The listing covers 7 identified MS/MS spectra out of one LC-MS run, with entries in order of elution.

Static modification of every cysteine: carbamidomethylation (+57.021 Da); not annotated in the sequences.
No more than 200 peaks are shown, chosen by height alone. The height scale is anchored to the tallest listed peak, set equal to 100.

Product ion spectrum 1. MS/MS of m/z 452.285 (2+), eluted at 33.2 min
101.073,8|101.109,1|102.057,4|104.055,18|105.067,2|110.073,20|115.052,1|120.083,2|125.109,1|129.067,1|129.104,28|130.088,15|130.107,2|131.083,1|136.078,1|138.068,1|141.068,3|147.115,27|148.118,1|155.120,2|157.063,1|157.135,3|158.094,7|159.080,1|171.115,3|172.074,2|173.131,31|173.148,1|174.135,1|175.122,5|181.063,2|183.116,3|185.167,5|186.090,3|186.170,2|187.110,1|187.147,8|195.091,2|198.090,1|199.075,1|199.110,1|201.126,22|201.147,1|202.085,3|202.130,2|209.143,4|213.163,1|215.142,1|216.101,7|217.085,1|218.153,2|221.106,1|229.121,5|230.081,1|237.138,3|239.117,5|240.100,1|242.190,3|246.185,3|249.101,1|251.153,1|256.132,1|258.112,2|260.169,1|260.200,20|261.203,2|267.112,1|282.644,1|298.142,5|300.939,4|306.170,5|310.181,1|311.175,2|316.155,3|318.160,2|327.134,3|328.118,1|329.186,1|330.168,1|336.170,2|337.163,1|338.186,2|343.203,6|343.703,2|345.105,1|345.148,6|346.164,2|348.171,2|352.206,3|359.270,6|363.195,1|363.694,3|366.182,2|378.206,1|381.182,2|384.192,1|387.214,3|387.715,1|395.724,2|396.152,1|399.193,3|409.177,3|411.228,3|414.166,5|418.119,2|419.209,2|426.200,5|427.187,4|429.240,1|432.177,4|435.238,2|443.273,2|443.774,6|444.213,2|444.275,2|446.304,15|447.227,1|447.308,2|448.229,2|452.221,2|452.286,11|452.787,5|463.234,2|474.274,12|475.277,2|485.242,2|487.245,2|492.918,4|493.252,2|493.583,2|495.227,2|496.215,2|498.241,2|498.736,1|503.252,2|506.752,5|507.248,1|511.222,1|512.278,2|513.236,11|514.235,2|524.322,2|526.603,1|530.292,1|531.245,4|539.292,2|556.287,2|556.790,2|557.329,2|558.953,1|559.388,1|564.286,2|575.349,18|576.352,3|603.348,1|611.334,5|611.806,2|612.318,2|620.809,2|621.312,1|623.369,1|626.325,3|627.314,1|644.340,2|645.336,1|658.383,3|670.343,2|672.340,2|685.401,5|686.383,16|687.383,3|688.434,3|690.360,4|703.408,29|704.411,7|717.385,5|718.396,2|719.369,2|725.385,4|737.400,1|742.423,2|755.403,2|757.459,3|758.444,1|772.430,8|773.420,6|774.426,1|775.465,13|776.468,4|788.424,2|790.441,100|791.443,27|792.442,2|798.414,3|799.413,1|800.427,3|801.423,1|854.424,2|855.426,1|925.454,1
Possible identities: {"KSELSLVK": "90%"}
PTMs: none; Calculated monoisotopic mass: 902.5437 Da; Explained intensity: 18%
Fragment assignments: 101.109 a1; 102.057 E immonium; 129.104 y1-H2O; 130.088 y1-NH3; 130.107 y1-H2O M+1; 147.115 y1; 148.118 y1 M+1; 199.110 b2-NH3; 215.142 y4-NH3++; 246.185 y2; 359.270 y3; 443.774 precursor-NH3++; 444.275 precursor-NH3++ M+1; 446.304 y4; 447.308 y4 M+1; 452.286 precursor++; 452.787 precursor++ M+1; 559.388 y5; 658.383 b6; 688.434 y6; 757.459 b7; 758.444 y7-NH3; 775.465 y7; 776.468 y7 M+1

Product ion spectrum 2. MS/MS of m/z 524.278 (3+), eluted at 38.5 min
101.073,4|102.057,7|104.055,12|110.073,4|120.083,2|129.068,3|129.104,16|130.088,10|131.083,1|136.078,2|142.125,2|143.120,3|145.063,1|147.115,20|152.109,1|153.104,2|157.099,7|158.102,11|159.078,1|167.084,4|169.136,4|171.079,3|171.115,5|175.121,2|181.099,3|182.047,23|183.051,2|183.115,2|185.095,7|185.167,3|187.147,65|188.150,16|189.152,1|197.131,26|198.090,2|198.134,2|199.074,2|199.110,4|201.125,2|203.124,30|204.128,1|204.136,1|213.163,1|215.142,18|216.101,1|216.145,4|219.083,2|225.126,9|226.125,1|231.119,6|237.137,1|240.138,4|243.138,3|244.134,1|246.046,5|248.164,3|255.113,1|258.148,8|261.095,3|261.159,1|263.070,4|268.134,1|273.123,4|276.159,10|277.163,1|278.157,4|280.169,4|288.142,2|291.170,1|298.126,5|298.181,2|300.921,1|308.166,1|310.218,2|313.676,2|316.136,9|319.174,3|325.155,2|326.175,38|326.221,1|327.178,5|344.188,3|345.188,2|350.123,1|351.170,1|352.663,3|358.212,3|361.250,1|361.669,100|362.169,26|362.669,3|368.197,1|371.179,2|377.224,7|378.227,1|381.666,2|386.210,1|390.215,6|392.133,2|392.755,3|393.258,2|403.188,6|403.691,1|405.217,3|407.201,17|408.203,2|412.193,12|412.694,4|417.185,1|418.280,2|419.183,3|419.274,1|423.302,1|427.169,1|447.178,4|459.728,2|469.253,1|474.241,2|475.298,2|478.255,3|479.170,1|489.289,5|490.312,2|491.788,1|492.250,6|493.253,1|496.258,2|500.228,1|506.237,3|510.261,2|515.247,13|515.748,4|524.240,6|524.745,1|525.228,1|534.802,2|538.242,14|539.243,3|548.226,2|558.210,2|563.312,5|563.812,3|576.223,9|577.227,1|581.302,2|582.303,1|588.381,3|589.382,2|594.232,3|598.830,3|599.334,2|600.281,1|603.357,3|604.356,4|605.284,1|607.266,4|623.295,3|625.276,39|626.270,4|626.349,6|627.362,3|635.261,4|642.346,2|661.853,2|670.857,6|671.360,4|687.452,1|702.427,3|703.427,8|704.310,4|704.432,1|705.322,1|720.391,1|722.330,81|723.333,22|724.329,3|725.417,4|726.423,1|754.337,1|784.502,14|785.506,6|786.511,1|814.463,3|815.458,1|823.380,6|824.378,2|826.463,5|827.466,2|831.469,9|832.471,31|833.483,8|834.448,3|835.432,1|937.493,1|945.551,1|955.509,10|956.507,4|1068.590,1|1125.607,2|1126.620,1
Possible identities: {"MVGSAGIETVHVASGR": "90%"}
PTMs: none; Calculated monoisotopic mass: 1569.7933 Da; Explained intensity: 13%
Fragment assignments: 102.057 E immonium; 104.055 M immonium; 110.073 H immonium; 175.121 y1; 203.124 a2; 204.128 a2 M+1; 231.119 b2; 288.142 b3; 313.676 y6++; 319.174 y3; 390.215 y4; 469.253 y9-H2O++; 478.255 y9++; 489.289 y5; 534.802 y10++; 563.312 y11++; 563.812 y11++ M+1; 598.830 y12++; 599.334 y12++ M+1; 626.349 y6; 642.346 y13++; 661.853 y14-H2O++; 670.857 y14++; 671.360 y14++ M+1; 720.391 y15++; 725.417 y7; 726.423 y7 M+1; 826.463 y8; 827.466 y8 M+1; 937.493 y9-H2O; 955.509 y9; 956.507 y9 M+1; 1068.590 y10; 1125.607 y11; 1126.620 y11 M+1
Probably mixed in: TIEVNAGLTK, charge 2, m/z 523.31; its peaks: 147.115 y1; 215.142 b2; 248.164 y2; 344.188 b3; 361.250 y3; 603.357 y6; 702.427 y7; 831.469 y8

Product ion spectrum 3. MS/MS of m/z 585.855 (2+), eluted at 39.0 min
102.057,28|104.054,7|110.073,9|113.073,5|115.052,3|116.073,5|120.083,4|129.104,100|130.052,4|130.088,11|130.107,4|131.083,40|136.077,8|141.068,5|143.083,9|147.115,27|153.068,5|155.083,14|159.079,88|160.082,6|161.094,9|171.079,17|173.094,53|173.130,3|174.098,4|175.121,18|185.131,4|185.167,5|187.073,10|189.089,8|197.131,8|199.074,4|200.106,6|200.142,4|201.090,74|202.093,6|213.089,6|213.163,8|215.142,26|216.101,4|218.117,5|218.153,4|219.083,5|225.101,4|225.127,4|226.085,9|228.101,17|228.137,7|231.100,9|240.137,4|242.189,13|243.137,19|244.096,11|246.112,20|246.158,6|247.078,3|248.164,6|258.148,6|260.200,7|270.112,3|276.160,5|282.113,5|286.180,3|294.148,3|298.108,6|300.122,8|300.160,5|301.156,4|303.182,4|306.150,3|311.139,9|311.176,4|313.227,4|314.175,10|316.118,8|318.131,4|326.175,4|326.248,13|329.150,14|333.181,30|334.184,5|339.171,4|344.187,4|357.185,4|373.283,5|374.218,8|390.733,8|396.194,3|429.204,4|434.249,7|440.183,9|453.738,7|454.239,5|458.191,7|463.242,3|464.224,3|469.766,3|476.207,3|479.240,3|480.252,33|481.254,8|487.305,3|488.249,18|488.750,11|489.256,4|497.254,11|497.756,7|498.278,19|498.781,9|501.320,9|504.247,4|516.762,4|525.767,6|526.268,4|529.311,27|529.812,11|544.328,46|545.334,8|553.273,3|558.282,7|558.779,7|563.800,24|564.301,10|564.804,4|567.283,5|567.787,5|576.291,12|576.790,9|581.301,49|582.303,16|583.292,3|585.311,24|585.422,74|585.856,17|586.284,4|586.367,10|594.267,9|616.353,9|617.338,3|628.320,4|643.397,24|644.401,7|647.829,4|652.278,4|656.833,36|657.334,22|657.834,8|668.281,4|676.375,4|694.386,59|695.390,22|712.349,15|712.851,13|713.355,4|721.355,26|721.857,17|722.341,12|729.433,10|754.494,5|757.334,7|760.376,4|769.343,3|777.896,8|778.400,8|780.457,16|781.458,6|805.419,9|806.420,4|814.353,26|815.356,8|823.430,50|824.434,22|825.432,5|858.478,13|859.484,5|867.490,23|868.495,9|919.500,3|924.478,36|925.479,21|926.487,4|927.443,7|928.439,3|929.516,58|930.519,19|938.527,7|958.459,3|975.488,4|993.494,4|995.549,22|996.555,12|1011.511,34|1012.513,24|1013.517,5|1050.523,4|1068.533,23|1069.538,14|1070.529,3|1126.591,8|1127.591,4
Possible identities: {"IKAELDVVGAR": "90%"}
PTMs: none; Calculated monoisotopic mass: 1169.6768 Da; Explained intensity: 10%
Fragment assignments: 102.057 E immonium; 175.121 y1; 242.189 b2; 246.158 y2; 303.182 y3; 313.227 b3; 501.320 y5; 529.311 y10++; 529.812 y10++ M+1; 585.856 precursor++; 616.353 y6; 729.433 y7; 858.478 y8; 859.484 y8 M+1; 929.516 y9; 930.519 y9 M+1
Probably mixed in: AEIEGEMGASHVGLQAR, charge 3, m/z 585.63; its peaks: 201.090 b2; 314.175 b3; 374.218 y3; 487.305 y4; 544.328 y5; 643.397 y6; 780.457 y7; 867.490 y8; 938.527 y9; 995.549 y10; 1126.591 y11

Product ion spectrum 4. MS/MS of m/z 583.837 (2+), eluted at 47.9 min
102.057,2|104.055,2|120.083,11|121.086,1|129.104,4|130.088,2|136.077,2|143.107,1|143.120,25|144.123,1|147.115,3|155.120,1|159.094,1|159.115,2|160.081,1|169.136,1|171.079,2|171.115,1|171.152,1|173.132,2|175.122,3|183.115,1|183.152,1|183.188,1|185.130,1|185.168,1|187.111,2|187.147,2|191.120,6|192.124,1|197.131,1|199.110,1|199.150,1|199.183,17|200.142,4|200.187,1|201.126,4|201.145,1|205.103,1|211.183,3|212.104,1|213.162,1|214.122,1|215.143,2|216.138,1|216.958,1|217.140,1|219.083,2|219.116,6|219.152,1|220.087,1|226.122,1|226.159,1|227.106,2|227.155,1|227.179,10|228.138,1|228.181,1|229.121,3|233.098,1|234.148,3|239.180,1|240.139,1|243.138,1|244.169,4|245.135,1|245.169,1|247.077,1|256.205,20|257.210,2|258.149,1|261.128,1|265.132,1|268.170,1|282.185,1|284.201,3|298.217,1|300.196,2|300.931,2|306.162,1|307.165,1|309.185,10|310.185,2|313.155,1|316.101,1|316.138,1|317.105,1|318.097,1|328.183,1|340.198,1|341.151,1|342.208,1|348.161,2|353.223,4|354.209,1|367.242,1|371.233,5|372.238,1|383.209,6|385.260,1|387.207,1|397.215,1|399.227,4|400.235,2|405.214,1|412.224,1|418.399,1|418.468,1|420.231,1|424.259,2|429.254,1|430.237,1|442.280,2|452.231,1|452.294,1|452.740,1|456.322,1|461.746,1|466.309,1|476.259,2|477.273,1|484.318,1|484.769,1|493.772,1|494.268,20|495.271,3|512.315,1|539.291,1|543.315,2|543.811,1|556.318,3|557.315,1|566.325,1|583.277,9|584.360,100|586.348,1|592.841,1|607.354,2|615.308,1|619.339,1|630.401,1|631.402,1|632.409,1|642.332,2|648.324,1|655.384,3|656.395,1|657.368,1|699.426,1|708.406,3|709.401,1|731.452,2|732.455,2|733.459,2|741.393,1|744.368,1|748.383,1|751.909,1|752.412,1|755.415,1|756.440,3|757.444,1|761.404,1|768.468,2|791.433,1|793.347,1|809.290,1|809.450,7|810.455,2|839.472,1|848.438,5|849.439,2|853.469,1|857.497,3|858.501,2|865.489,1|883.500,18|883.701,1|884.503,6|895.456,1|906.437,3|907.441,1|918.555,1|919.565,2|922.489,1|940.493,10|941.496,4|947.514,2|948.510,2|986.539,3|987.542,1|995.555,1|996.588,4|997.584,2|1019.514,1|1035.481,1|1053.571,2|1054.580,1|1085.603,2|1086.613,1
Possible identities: {"ILMTTIPYSK": "99%"}
PTMs: none; Calculated monoisotopic mass: 1165.6417 Da; Explained intensity: 20%
Fragment assignments: 104.055 M immonium; 129.104 y1-H2O; 130.088 y1-NH3; 136.077 Y immonium; 147.115 y1; 199.183 a2; 200.187 a2 M+1; 216.138 y2-H2O; 227.179 b2; 228.181 b2 M+1; 234.148 y2; 348.161 internal PYS; 397.215 y3; 461.746 y8-H2O++; 476.259 y4-H2O; 494.268 y4; 495.271 y4 M+1; 607.354 y5; 708.406 y6; 791.433 y7-H2O; 809.450 y7; 810.455 y7 M+1; 922.489 y8-H2O; 940.493 y8; 941.496 y8 M+1; 1053.571 y9; 1054.580 y9 M+1
Probably mixed in: KGANDGVLTFEITEEK, charge 3, m/z 584.31; its peaks: 619.339 y5; 642.332 b7; 748.383 y6; 755.415 b8; 895.456 y7

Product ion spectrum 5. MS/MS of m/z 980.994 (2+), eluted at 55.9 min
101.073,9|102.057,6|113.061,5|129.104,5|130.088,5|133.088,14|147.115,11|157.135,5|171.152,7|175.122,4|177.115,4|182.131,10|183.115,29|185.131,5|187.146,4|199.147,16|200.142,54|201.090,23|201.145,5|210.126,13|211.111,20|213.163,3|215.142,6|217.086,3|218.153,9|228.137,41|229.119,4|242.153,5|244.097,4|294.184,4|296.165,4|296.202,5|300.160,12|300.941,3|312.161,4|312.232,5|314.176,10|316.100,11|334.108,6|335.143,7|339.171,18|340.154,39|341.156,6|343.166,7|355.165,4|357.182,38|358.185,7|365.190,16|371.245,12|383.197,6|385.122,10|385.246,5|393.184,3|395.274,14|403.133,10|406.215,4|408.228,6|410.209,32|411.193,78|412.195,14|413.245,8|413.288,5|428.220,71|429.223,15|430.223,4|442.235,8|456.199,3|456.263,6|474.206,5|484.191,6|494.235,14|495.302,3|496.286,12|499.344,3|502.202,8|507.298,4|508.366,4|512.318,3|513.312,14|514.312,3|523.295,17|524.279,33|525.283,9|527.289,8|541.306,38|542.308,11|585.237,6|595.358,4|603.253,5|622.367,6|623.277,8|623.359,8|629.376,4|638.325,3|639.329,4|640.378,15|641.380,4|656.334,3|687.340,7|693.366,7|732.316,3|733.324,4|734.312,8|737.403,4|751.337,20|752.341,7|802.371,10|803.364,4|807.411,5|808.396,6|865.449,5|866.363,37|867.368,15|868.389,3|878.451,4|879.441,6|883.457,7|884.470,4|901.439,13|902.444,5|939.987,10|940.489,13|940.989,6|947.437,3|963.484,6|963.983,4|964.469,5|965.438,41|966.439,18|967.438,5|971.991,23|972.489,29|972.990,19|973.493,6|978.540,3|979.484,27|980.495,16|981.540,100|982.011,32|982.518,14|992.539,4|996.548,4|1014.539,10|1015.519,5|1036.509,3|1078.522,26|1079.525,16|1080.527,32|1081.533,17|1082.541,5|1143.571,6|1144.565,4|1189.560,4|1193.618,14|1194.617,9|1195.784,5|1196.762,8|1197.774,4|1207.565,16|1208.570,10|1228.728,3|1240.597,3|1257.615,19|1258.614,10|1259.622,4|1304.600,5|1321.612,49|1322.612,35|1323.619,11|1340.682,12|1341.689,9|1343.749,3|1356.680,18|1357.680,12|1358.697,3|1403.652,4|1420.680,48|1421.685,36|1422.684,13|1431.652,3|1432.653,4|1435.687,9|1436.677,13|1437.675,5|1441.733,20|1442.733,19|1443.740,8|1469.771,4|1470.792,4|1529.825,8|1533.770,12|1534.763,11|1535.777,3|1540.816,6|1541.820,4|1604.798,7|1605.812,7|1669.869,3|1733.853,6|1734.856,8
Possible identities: {"QVEAIVNEIVDQEEM(ox)AK": "99%"}
PTMs: oxidation on M15; Calculated monoisotopic mass: 1959.9459 Da; Explained intensity: 61%
Fragment assignments: 101.073 a1; 102.057 E immonium; 129.104 y1-H2O; 130.088 y1-NH3; 147.115 y1; 157.135 internal AI-CO; 185.131 internal AI; 200.142 a2; 201.090 internal EA; 201.145 a2 M+1; 210.126 b2-H2O; 211.111 b2-NH3; 213.163 internal IV; 218.153 y2; 228.137 b2; 229.119 internal VE; 244.097 internal NE; 296.165 internal EAI-H2O; 300.160 internal VEA; 314.176 internal EAI; 339.171 b3-H2O; 340.154 b3-NH3; 341.156 b3-NH3 M+1; 343.166 internal VNE; 357.182 b3; 358.185 b3 M+1; 365.190 y3; 410.209 b4-H2O; 411.193 b4-NH3; 412.195 b4-NH3 M+1; 413.245 internal VEAI; 428.220 b4; 429.223 b4 M+1; 430.223 b4 M+2; 494.235 y4; 513.312 a5; 514.312 a5 M+1; 523.295 b5-H2O; 524.279 b5-NH3; 525.283 b5-NH3 M+1; 541.306 b5; 542.308 b5 M+1; 622.367 b6-H2O; 623.277 y5; 640.378 b6; 641.380 b6 M+1; 687.340 y6-CH4SO; 733.324 y6-H2O; 734.312 y6-NH3; 751.337 y6; 752.341 y6 M+1; 802.371 y7-CH4SO; 865.449 b8-H2O; 866.363 y7; 867.368 y7 M+1; 883.457 b8; 901.439 y8-CH4SO; 902.444 y8-CH4SO M+1; 965.438 y8; 966.439 y8 M+1; 967.438 y8 M+2; 971.991 precursor-H2O++; 972.489 precursor-H2O++ M+1; 972.990 precursor-H2O++ M+2; 973.493 precursor-H2O++ M+3; 978.540 b9-H2O; 996.548 b9; 1078.522 y9; 1143.571 y10-CH4SO; 1144.565 y10-CH4SO M+1; 1189.560 y10-H2O; 1193.618 b11-NH3; 1194.617 b11-NH3 M+1; 1207.565 y10; 1208.570 y10 M+1; 1257.615 y11-CH4SO; 1258.614 y11-CH4SO M+1; 1259.622 y11-CH4SO M+2; 1321.612 y11; 1356.680 y12-CH4SO; 1357.680 y12-CH4SO M+1; 1403.652 y12-NH3; 1420.680 y12; 1421.685 y12 M+1; 1422.684 y12 M+2; 1469.771 y13-CH4SO; 1533.770 y13; 1534.763 y13 M+1; 1535.777 y13 M+2; 1604.798 y14; 1605.812 y14 M+1; 1733.853 y15; 1734.856 y15 M+1
Probably mixed in: EGM(ox)SVTFITPNEMGYLR, charge 2, m/z 980.97; its peaks: 175.122 y1; 334.108 b3; 979.484 y8; 1079.525 b10; 1080.527 y9; 1322.612 b12; 1340.682 y11; 1441.733 y12

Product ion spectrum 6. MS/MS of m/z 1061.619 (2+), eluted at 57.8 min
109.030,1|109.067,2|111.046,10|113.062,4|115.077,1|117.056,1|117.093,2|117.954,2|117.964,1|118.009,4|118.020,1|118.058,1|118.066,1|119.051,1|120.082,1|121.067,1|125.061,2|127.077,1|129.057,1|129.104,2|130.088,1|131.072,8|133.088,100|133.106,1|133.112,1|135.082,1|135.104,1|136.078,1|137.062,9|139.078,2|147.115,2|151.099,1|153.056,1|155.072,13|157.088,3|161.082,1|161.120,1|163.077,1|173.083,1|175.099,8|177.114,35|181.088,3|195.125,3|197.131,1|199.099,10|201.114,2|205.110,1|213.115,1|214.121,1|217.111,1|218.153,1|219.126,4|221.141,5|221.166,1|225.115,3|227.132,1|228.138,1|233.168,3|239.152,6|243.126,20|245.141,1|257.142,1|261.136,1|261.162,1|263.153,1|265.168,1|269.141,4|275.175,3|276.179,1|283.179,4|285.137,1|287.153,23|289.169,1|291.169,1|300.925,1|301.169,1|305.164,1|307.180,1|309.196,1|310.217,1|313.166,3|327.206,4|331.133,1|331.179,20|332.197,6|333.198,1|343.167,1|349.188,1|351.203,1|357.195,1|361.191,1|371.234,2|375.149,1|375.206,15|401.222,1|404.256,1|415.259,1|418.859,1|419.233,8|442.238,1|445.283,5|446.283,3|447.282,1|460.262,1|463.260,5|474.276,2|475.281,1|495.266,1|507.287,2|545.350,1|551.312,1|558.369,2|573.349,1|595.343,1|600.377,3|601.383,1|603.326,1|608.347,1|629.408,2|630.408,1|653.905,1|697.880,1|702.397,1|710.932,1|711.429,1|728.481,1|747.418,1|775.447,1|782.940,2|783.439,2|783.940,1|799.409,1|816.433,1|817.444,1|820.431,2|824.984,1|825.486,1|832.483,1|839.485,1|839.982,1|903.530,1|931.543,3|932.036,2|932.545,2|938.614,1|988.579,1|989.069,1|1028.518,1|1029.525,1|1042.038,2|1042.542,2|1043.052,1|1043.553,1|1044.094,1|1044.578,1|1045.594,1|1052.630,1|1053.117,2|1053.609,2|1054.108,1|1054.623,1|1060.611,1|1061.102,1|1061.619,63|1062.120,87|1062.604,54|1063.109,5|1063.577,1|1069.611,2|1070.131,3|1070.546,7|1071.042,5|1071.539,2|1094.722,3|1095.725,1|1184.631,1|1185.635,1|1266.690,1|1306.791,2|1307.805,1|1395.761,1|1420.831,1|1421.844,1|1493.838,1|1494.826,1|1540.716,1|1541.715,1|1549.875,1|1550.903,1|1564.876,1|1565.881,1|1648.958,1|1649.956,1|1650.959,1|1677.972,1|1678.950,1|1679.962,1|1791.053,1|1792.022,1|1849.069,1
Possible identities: {"FIGGVVENPDRPLVAILGGAK": "90%"}
PTMs: none; Calculated monoisotopic mass: 2121.1946 Da; Explained intensity: 34%
Fragment assignments: 120.082 F immonium; 129.104 y1-H2O; 130.088 y1-NH3; 147.115 y1; 218.153 y2; 233.168 a2; 261.162 b2; 275.175 y3; 276.179 y3 M+1; 332.197 y4; 333.198 y4 M+1; 357.195 b4-H2O; 375.206 b4; 445.283 y5; 446.283 a5; 447.282 a5 M+1; 474.276 b5; 475.281 b5 M+1; 545.350 a6; 558.369 y6; 573.349 b6; 629.408 y7; 630.408 y7 M+1; 653.905 y13++; 697.880 b13++; 702.397 b7; 710.932 y14++; 711.429 y14++ M+1; 728.481 y8; 747.418 b14++; 775.447 y15++; 782.940 b15++; 783.439 b15++ M+1; 783.940 b15++ M+2; 799.409 b8-NH3; 816.433 b8; 817.444 b8 M+1; 824.984 y16++; 825.486 y16++ M+1; 839.485 b16++; 839.982 b16++ M+1; 931.543 y19++; 938.614 y10; 988.579 b20++; 1028.518 b10; 1029.525 b10 M+1; 1053.117 precursor-NH3++; 1053.609 precursor-NH3++ M+1; 1054.108 precursor-NH3++ M+2; 1061.619 precursor++; 1062.120 precursor++ M+1; 1094.722 y11; 1095.725 y11 M+1; 1184.631 b11; 1185.635 b11 M+1; 1306.791 y13; 1307.805 y13 M+1; 1420.831 y14; 1421.844 y14 M+1; 1493.838 b14; 1549.875 y15; 1564.876 b15; 1565.881 b15 M+1; 1648.958 y16; 1649.956 a16; 1650.959 a16 M+1; 1677.972 b16; 1791.053 b17

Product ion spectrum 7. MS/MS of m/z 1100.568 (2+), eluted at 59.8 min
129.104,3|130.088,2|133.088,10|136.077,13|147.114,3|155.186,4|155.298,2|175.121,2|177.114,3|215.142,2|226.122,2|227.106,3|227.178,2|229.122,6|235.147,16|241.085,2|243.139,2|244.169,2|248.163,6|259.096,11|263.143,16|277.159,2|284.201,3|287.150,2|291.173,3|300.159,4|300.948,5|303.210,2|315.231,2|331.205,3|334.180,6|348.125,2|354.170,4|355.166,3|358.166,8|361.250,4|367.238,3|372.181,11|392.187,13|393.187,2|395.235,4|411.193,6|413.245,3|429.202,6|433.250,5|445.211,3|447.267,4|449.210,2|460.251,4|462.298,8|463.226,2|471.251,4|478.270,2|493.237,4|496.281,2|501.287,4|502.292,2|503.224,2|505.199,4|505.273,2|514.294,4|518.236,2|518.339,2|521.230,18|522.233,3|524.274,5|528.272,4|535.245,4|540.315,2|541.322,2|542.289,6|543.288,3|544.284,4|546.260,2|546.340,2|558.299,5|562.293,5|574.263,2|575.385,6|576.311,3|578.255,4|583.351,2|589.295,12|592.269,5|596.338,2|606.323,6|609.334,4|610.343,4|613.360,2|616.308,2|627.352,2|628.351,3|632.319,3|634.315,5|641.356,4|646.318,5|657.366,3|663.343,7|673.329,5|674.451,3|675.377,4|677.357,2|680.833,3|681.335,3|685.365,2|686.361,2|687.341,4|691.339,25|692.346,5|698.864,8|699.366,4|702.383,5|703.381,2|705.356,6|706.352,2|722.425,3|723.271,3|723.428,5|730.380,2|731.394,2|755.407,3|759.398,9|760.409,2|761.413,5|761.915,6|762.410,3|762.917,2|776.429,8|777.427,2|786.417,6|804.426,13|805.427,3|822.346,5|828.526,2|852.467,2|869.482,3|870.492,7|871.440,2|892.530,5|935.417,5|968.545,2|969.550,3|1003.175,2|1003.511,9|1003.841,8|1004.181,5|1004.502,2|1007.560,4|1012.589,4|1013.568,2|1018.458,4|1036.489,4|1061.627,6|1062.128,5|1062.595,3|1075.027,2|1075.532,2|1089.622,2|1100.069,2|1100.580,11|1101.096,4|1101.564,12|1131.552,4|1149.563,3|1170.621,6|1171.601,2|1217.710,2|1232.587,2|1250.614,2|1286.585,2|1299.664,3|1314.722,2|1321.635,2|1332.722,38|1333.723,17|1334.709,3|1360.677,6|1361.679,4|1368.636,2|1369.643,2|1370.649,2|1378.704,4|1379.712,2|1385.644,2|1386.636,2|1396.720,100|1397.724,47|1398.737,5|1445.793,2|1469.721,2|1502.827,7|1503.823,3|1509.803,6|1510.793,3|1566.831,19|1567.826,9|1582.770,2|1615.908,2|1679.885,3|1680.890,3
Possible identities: {"YVEELGLPEYDAM(ox)VLTLTK": "90%"}
PTMs: oxidation on M13; Calculated monoisotopic mass: 2199.1021 Da; Explained intensity: 56%
Fragment assignments: 129.104 y1-H2O; 130.088 y1-NH3; 136.077 Y immonium; 147.114 y1; 215.142 internal LT; 227.106 internal PE; 229.122 internal VE; 235.147 a2; 241.085 internal EE-H2O; 243.139 internal EL; 248.163 y2; 259.096 internal EE; 263.143 b2; 284.201 internal LGL; 300.159 internal ELG; 354.170 internal EEL-H2O; 358.166 internal VEE; 361.250 y3; 372.181 internal EEL; 392.187 b3; 393.187 b3 M+1; 413.245 internal ELGL; 429.202 internal EELG; 462.298 y4; 471.251 internal VEEL; 493.237 a4; 503.224 b4-H2O; 505.199 internal PEYD; 521.230 b4; 522.233 b4 M+1; 575.385 y5; 606.323 a5; 616.308 b5-H2O; 634.315 b5; 663.343 a6; 673.329 b6-H2O; 674.451 y6; 691.339 b6; 692.346 b6 M+1; 698.864 y12++; 699.366 y12++ M+1; 723.271 internal PEYDAM(ox); 755.407 y13++; 776.429 a7; 777.427 a7 M+1; 786.417 b7-H2O; 804.426 b7; 805.427 b7 M+1; 828.526 y8-CH4SO; 892.530 y8; 1007.560 y9; 1100.580 precursor++; 1170.621 y10; 1299.664 y11; 1332.722 y12-CH4SO; 1333.723 y12-CH4SO M+1; 1378.704 y12-H2O; 1379.712 y12-H2O M+1; 1396.720 y12; 1397.724 y12 M+1; 1398.737 y12 M+2; 1502.827 y14-CH4SO; 1503.823 y14-CH4SO M+1; 1509.803 y13; 1566.831 y14; 1567.826 y14 M+1; 1615.908 y15-CH4SO

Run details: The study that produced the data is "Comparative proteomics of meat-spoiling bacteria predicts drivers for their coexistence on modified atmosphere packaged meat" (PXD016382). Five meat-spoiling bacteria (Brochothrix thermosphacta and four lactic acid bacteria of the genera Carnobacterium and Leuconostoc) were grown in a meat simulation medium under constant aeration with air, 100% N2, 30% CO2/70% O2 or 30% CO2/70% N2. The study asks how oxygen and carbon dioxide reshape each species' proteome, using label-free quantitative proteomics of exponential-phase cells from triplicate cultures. Conditions of this sample: material: bacterial cells; medium: meat simulation medium; time: exponential growth phase. Peptides were generated by digestion with trypsin. The spectra come from Q Exactive HF-X, and fragmentation was by HCD.